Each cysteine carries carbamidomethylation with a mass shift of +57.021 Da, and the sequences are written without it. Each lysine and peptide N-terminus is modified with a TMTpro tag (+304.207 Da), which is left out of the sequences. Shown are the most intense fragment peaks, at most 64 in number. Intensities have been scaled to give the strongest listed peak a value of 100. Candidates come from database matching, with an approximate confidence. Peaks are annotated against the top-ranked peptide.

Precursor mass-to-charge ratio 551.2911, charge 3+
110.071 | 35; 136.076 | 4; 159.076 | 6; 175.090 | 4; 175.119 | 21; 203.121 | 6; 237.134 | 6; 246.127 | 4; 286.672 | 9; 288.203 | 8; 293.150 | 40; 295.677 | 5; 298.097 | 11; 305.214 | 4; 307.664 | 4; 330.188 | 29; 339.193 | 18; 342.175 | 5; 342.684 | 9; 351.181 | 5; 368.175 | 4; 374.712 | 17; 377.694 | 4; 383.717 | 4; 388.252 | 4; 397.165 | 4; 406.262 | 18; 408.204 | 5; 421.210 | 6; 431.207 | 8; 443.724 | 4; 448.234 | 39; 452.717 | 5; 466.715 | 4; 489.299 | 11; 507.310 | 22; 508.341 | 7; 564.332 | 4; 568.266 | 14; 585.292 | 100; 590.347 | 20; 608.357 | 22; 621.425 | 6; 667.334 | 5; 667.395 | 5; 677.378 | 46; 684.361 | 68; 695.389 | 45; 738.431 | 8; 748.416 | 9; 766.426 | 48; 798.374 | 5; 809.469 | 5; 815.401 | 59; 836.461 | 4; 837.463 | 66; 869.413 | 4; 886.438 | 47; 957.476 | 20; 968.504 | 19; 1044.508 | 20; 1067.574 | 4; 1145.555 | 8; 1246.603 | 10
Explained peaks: {"585.292": "y4", "684.361": "y5", "837.463": "b6", "815.401": "y6", "766.426": "b5", "886.438": "y7", "677.378": "b4-H2O", "695.389": "b4", "293.150": "y4^2", "448.234": "y3", "110.071": "Imm-H", "507.310": "b2", "608.357": "b3", "175.119": "y1", "957.476": "y8", "1044.508": "y9", "590.347": "b3-H2O", "968.504": "b7", "406.262": "b1", "568.266": "y4-NH3", "298.097": "internal HC", "489.299": "b2-H2O", "1246.603": "y11", "748.416": "b5-H2O", "342.684": "y5^2", "431.207": "y3-NH3", "738.431": "a5", "1145.555": "y10", "288.203": "y2", "159.076": "internal SA", "237.134": "internal VH", "667.395": "a4", "809.469": "a6", "408.204": "y6^2", "667.334": "y5-NH3", "798.374": "y6-NH3", "397.165": "internal VHC", "443.724": "y7^2", "1067.574": "b8", "305.214": "intact tag", "368.175": "internal MVH", "869.413": "y7-NH3"}
Ranking:
- TTTSAAMVHCLR | 99%
PTMs: only the fixed ones | Theoretical neutral mass: 1650.8506 Da | Mass error: +0.5 ppm | Share of listed intensity explained: 85% | Protein match: Liver carboxylesterase 1 (Ces1, Q8VCC2) | Taxon: Mus musculus | Measured neutral mass: 1650.851 Da | Residues the ladder does not order: none

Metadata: Species in the dataset: Acyrthosiphon pisum and Mus musculus. Proteins were subjected to digestion with trypsin. Tandem mass spectra were obtained by HCD.